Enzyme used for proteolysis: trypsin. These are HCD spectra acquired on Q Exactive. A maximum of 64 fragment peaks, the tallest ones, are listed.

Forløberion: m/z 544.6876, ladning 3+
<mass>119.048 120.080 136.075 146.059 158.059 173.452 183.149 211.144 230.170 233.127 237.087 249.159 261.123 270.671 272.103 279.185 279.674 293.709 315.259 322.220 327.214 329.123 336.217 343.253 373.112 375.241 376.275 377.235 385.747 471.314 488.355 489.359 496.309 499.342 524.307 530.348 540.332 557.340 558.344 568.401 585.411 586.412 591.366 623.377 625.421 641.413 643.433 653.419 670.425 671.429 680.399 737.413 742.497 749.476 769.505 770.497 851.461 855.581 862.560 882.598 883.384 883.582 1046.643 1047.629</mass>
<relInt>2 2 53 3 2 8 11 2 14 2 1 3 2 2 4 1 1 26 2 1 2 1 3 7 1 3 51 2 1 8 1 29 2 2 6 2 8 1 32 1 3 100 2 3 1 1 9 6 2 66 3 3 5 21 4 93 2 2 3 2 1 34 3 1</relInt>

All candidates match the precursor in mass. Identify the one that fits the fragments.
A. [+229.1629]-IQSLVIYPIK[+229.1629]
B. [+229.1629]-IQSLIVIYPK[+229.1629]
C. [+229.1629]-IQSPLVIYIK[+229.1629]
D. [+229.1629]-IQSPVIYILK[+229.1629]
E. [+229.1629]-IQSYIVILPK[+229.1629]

[+229.1629]-IQSLVIYPIK[+229.1629] (A). How many b and y ions does each candidate match? 14 for A, 8 for B, 5 for C, 5 for D and 7 for E.

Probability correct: 0.99
Interpreted peaks: 136.075 -> Y immonium | 183.149 -> int. PI-CO | 211.144 -> int. PI | 230.170 -> whole tag | 233.127 -> int. YP-CO | 261.123 -> int. YP | 293.709 -> y3++ | 315.259 -> a1 | 343.253 -> b1 | 375.241 -> y4++ | 376.275 -> y1 | 471.314 -> b2 | 489.359 -> y2 | 530.348 -> a3 | 540.332 -> b3-H2O | 558.344 -> b3 | 568.401 -> y3-H2O | 586.412 -> y3 | 643.433 -> a4 | 653.419 -> b4-H2O | 671.429 -> b4 | 742.497 -> a5 | 749.476 -> y4 | 770.497 -> b5 | 855.581 -> a6 | 862.560 -> y5 | 883.582 -> b6 | 1046.643 -> b7